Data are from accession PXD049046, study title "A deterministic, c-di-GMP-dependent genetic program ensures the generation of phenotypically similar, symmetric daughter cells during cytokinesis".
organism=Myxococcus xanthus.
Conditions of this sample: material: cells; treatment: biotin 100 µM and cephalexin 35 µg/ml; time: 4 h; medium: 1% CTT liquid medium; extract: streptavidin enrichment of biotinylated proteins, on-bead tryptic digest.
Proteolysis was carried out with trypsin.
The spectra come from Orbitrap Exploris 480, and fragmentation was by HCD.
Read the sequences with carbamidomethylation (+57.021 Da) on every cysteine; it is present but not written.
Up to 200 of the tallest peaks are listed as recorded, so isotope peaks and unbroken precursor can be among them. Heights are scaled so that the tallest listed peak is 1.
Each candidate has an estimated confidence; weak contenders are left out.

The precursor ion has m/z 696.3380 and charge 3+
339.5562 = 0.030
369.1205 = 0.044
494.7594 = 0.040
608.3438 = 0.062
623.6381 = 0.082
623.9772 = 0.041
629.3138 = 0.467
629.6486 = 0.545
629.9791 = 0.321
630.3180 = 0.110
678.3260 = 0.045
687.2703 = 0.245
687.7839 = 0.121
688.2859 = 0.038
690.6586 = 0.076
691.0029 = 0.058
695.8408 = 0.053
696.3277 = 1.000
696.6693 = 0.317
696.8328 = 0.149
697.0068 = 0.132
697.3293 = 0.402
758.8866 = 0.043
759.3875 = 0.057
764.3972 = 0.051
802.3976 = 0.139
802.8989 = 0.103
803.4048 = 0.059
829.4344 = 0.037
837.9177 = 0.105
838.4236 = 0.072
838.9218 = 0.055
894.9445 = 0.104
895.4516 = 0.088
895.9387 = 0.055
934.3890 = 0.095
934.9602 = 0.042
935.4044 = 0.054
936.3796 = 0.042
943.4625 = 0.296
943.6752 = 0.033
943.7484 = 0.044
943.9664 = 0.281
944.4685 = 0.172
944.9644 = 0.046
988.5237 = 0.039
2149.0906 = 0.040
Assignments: 988.52 -> y9+, 494.76 -> y9++, 608.34 -> y11++, 758.89 -> y14++, 802.40 -> y15++, 837.92 -> y16++, 894.94 -> y17++, 943.46 -> y18++, 629.31 -> y18+++, 934.96 -> y18-NH3++, 690.66 -> precursor-NH3+++, 629.65 -> y18+++ iso1, 629.98 -> y18+++ iso2, 630.32 -> y18+++ iso3, 759.39 -> y14++ iso1, 802.90 -> y15++ iso1, 803.40 -> y15++ iso2, 838.42 -> y16++ iso1, 838.92 -> y16++ iso2, 895.45 -> y17++ iso1, 943.97 -> y18++ iso1, 944.47 -> y18++ iso2, 944.96 -> y18++ iso3
Candidates, best first:
1. SNPNASADDVKSHAESTTKK, 90%
Mass error: -0.2 ppm; Bond coverage: 7 of 19; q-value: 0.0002